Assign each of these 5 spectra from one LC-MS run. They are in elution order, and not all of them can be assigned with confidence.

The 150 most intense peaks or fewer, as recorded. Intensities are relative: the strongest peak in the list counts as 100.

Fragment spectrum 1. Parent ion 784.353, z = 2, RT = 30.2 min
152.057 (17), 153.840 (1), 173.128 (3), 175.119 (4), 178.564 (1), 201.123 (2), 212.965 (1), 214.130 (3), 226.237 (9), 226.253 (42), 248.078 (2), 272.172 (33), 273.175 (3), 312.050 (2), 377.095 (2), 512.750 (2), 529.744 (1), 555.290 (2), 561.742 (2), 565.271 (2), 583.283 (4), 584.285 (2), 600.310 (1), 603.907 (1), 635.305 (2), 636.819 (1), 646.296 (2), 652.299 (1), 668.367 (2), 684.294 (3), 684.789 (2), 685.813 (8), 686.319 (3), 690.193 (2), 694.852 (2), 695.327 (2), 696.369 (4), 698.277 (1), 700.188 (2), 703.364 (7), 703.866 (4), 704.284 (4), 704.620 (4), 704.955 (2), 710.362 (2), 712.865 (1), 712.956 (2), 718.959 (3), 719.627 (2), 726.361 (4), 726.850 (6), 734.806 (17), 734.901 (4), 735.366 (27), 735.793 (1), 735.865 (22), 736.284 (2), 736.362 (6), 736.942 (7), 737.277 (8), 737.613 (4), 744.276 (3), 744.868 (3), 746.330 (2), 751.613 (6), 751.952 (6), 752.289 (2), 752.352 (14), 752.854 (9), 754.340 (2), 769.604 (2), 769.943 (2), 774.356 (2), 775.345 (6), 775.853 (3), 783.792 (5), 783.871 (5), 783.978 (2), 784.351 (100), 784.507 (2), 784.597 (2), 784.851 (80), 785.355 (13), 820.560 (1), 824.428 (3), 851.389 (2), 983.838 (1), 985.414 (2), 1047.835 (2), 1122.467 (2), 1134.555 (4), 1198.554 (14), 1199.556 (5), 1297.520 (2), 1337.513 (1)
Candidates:
  SLSSAHLQSM(+15.99)GT(+79.97)PR 85%
  SLSSAHLQS(+79.97)M(+15.99)GTPR 10%
PTMs: oxidation on M10 and phosphorylation on T12
Intensity explained: 61%
What each peak is (top candidate):
175.12  y1
272.17  y2
744.28  y6
985.41  y8
1122.47  y9
561.74  y9^2+
684.29  y12^2+
201.12  b2
583.28  b6
696.37  b7
824.43  b8
529.74  b10^2+
646.30  y6-H3PO4
774.36  y7-H3PO4
512.75  y9-H3PO4^2+
635.31  y12-H3PO4^2+
565.27  b6-H2O
1198.55  b12-H3PO4
173.13  a2
555.29  a6
735.37  precursor-H3PO4^2+
752.35  precursor-CH4SO^2+
775.35  precursor-H2O^2+
784.35  precursor^2+
273.18  y2 M+1
584.29  b6 M+1
735.87  precursor-H3PO4^2+ M+1
736.36  precursor-H3PO4^2+ M+2
752.85  precursor-CH4SO^2+ M+1
775.85  precursor-H2O^2+ M+1
784.85  precursor^2+ M+1
785.36  precursor^2+ M+2
1199.56  b12-H3PO4 M+1

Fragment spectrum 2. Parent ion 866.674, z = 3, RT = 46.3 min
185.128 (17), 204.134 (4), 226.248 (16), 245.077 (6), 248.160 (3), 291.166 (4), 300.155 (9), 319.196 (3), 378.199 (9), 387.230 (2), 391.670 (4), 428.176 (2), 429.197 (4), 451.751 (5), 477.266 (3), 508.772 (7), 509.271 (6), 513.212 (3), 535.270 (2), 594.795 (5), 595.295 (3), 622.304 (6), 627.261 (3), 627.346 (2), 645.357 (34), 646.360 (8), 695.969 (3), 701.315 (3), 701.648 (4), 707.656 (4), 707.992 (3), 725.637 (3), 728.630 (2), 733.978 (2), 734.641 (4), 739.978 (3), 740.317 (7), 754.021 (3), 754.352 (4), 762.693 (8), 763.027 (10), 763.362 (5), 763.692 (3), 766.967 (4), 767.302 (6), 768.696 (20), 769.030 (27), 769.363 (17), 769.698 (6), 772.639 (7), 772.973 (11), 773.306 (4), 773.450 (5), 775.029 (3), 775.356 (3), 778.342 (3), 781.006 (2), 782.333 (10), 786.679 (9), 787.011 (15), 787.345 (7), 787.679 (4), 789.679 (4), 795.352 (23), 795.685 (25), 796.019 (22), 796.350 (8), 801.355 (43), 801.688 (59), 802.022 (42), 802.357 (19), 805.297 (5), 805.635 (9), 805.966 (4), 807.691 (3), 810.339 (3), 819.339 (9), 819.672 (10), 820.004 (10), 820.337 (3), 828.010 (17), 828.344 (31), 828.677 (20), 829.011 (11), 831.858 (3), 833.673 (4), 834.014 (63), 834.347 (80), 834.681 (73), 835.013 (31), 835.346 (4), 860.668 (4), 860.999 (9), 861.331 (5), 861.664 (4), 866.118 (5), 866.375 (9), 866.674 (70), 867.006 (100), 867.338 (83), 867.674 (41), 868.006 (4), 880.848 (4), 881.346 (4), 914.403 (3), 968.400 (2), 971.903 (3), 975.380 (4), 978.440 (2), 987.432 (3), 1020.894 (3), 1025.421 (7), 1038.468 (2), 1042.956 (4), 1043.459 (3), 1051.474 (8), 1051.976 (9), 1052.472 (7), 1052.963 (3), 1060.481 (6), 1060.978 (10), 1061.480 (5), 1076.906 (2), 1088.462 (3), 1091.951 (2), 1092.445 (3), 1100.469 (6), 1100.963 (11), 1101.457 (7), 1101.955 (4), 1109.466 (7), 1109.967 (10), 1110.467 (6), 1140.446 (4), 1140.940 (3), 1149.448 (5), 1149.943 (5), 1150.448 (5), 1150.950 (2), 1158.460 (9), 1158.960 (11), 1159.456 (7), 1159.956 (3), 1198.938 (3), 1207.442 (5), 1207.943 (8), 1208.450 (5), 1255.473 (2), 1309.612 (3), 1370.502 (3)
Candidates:
  AIDEES(+79.97)LHTS(+79.97)S(+79.97)GDNEKPAVSSGK 55%
  AIDEES(+79.97)LHT(+79.97)S(+79.97)SGDNEKPAVSSGK 25%
  AIDEES(+79.97)LHT(+79.97)SS(+79.97)GDNEKPAVSSGK 20%
What each peak is (top candidate):
204.13  y2
291.17  y3
378.20  y4
477.27  y5
645.36  y7
773.45  y8
387.23  y8^2+
451.75  y9^2+
508.77  y10^2+
594.80  y12^2+
880.85  y16^2+
1020.89  y18^2+
1207.44  y21^2+
805.30  y21^3+
185.13  b2
300.16  b3
429.20  b4
975.38  b8
627.35  y7-H2O
831.86  y16-H3PO4^2+
971.90  y18-H3PO4^2+
1076.91  y19-NH3^2+
1158.46  y21-H3PO4^2+
1198.94  y21-NH3^2+
1255.47  y22-NH3^2+
627.26  b6-H3PO4
834.01  precursor-H3PO4^3+
860.67  precursor-H2O^3+
861.00  precursor-NH3^3+
866.67  precursor^3+
509.27  y10^2+ M+1
595.30  y12^2+ M+1
646.36  y7 M+1
805.64  y21^3+ M+1
805.97  y21^3+ M+2
834.35  precursor-H3PO4^3+ M+1
834.68  precursor-H3PO4^3+ M+2
835.01  precursor-H3PO4^3+ M+3
861.33  precursor-NH3^3+ M+1
861.66  precursor-NH3^3+ M+2
867.01  precursor^3+ M+1
867.34  precursor^3+ M+2
867.67  precursor^3+ M+3
881.35  y16^2+ M+1
1158.96  y21-H3PO4^2+ M+1
1159.46  y21-H3PO4^2+ M+2
1159.96  y21-H3PO4^2+ M+3
1207.94  y21^2+ M+1
1208.45  y21^2+ M+2

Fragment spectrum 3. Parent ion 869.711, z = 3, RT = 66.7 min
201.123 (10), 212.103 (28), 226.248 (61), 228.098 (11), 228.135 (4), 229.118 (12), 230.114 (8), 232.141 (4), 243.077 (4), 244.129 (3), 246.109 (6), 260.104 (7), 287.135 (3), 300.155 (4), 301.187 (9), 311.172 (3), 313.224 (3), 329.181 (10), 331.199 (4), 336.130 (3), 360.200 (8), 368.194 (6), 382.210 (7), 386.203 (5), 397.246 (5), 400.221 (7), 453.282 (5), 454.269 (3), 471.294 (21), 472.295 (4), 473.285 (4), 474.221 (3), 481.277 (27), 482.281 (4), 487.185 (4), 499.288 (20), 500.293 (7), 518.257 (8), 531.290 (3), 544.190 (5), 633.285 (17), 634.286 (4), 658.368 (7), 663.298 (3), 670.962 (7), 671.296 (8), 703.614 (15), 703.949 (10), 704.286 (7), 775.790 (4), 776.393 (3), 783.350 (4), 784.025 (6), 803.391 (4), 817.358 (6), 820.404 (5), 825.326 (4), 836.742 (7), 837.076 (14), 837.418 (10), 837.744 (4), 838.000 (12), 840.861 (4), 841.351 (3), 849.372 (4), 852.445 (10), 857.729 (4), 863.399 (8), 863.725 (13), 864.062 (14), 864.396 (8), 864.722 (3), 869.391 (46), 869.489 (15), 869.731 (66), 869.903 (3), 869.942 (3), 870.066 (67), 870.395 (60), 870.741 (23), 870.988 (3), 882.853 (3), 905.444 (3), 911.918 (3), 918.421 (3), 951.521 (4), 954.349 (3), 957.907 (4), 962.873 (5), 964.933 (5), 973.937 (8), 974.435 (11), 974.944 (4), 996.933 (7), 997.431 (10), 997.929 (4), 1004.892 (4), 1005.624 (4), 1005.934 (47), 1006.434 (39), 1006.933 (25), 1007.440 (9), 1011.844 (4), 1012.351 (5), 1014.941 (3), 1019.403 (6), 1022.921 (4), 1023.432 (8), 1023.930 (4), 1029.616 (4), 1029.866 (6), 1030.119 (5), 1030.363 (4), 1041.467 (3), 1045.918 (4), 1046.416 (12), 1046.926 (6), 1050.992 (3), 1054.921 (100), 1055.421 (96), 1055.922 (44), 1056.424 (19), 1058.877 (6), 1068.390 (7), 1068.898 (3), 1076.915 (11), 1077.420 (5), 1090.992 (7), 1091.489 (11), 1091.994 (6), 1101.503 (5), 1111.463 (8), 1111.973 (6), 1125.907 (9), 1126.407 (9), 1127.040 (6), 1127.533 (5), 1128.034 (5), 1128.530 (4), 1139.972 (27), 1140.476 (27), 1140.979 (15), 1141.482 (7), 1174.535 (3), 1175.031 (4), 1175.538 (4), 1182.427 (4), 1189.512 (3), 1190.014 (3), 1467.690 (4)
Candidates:
  GTAVGLPSEDDM(+15.99)GNS(+79.97)EVGHNALGAGR 98%
PTMs: oxidation on M12 and phosphorylation on S15
Intensity explained: 47%
What each peak is:
232.14  y2
360.20  y4
473.29  y5
658.37  y7
852.45  y9
951.52  y10
962.87  y18^2+
1054.92  y20^2+
1111.46  y21^2+
1139.97  y22^2+
230.11  b3
329.18  b4
386.20  b5
499.29  b6
1189.51  b12
1467.69  y15-H3PO4
849.37  y17-H3PO4^2+
1005.93  y20-H3PO4^2+
1022.92  y20-CH4SO^2+
1045.92  y20-H2O^2+
1046.42  y20-NH3^2+
1090.99  y22-H3PO4^2+
212.10  b3-H2O
311.17  b4-H2O
368.19  b5-H2O
481.28  b6-H2O
301.19  a4
471.29  a6
201.12  int EV-CO
228.14  int AVG
229.12  int EV
544.19  int PSEDD
472.30  a6 M+1
482.28  b6-H2O M+1
500.29  b6 M+1
1006.43  y20-H3PO4^2+ M+1
1006.93  y20-H3PO4^2+ M+2
1007.44  y20-H3PO4^2+ M+3
1023.43  y20-CH4SO^2+ M+1
1023.93  y20-CH4SO^2+ M+2
1046.93  y20-NH3^2+ M+1
1055.42  y20^2+ M+1
1055.92  y20^2+ M+2
1056.42  y20^2+ M+3
1091.49  y22-H3PO4^2+ M+1
1091.99  y22-H3PO4^2+ M+2
1111.97  y21^2+ M+1
1140.48  y22^2+ M+1
1140.98  y22^2+ M+2
1141.48  y22^2+ M+3

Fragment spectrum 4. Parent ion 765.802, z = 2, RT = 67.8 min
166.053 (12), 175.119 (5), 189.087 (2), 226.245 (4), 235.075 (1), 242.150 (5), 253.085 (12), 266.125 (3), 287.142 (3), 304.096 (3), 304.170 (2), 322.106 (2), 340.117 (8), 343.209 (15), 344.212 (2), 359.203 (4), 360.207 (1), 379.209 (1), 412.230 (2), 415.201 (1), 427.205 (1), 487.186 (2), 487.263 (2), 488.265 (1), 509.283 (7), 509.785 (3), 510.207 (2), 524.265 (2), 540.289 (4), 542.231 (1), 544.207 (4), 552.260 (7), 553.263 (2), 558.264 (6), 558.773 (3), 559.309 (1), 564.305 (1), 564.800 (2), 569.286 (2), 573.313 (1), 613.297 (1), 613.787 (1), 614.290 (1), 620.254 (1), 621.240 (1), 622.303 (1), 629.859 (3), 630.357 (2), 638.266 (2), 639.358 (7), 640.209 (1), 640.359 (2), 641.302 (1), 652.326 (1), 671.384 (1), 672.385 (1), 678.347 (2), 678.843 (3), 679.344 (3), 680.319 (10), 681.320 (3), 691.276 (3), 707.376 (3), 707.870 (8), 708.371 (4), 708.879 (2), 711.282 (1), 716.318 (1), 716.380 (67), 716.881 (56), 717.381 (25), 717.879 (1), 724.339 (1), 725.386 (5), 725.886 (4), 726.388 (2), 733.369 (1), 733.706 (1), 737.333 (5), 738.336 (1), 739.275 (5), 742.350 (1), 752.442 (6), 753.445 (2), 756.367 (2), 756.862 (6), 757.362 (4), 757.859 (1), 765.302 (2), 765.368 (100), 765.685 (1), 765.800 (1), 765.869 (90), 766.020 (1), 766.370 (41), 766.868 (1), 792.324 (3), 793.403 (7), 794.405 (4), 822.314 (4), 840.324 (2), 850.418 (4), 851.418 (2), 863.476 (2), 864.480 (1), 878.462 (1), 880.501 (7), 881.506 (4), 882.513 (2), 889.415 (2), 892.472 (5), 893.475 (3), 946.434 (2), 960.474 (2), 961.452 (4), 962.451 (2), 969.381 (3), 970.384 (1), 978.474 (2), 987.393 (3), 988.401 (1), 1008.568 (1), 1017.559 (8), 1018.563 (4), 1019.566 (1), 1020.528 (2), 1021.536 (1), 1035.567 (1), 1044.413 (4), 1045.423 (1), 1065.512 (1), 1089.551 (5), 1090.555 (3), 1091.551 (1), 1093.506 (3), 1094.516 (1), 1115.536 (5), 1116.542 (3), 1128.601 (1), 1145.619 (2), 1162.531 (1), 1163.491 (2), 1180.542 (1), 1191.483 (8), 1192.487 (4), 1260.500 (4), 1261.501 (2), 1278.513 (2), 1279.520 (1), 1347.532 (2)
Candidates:
  RSNS(+79.97)DVTFGFSSM(+15.99) 70%
  RS(+79.97)NSDVTFGFSSM(+15.99) 30%
What each peak is (top candidate):
166.05  y1
253.09  y2
340.12  y3
487.19  y4
544.21  y5
691.28  y6
792.32  y7
640.21  b5
739.28  b6
840.32  b7
987.39  b8
1044.41  b9
1191.48  b10
1278.51  b11
189.09  y2-CH4SO
235.08  y2-H2O
322.11  y3-H2O
427.21  b4-H3PO4
542.23  b5-H3PO4
641.30  b6-H3PO4
742.35  b7-H3PO4
822.31  b7-H2O
889.42  b8-H3PO4
969.38  b8-H2O
946.43  b9-H3PO4
1093.51  b10-H3PO4
1180.54  b11-H3PO4
1260.50  b11-H2O
1347.53  b12-H2O
711.28  a6
1163.49  a10
765.80  precursor^2+
970.38  b8-H2O M+1
988.40  b8 M+1
1045.42  b9 M+1
1094.52  b10-H3PO4 M+1
1192.49  b10 M+1
1261.50  b11-H2O M+1
1279.52  b11 M+1

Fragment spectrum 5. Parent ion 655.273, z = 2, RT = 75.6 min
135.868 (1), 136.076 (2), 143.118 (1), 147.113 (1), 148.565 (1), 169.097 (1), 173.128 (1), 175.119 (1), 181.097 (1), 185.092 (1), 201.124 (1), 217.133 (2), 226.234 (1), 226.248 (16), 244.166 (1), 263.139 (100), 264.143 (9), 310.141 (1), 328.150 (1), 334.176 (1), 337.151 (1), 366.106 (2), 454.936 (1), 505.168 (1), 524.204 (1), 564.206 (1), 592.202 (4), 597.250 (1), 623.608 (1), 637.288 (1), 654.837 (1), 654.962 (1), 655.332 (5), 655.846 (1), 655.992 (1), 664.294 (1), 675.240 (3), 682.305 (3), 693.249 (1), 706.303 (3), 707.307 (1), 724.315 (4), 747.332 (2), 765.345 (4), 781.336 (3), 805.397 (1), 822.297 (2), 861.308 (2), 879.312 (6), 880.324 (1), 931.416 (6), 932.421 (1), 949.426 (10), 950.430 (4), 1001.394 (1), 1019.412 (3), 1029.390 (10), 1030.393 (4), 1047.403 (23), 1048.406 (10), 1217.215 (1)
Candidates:
  SPT(+79.97)PETEGPAPF 85%
  S(+79.97)PTPETEGPAPF 15%
PTMs: phosphorylation on T3
Intensity explained: 75%
What each peak is (top candidate):
263.14  y2
334.18  y3
185.09  b2
366.11  b3
592.20  b5
693.25  b6
822.30  b7
879.31  b8
1047.40  b10
675.24  b6-H2O
724.32  b7-H3PO4
781.34  b8-H3PO4
861.31  b8-H2O
949.43  b10-H3PO4
1029.39  b10-H2O
564.21  a5
1019.41  a10
169.10  int PA
310.14  int PET-H2O
328.15  int PET
505.17  int PT(+79.97)PE
264.14  y2 M+1
950.43  b10-H3PO4 M+1
1030.39  b10-H2O M+1
1048.41  b10 M+1

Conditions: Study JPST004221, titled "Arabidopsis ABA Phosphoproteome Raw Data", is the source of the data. Sample from Arabidopsis thaliana. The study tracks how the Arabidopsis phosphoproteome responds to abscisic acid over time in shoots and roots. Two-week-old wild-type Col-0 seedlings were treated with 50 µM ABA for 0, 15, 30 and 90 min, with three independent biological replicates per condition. Recorded for this sample: strain: Col-0; genotype: wild type; material: root; treatment: abscisic acid (ABA); dose: 50 µM; time: 0 min; extract: phosphopeptide enrichment (HAMMOC). The proteins had been digested by trypsin. Instrument: Q Exactive; fragmentation: HCD.